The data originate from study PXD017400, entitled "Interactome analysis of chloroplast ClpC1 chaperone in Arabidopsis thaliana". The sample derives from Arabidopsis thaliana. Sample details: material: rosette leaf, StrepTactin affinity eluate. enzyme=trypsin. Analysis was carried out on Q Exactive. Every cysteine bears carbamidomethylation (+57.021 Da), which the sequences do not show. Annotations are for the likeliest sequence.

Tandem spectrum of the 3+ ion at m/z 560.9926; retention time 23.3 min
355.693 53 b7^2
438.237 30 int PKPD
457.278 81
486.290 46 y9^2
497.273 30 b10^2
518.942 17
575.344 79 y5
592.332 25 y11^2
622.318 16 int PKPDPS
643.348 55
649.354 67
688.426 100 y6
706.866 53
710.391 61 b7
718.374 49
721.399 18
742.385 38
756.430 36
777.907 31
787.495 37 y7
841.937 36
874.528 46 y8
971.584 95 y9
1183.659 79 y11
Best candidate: GSKPKPDPSVLSIVEK 90%
Modified residues: none
Calculated mass: 1679.9458 Da
Explained intensity: 59%
Bonds covered: 6 of 15
Observed mass: 1679.956 Da
Residues the ladder does not order: G1-K5, P6-D7, S12-K16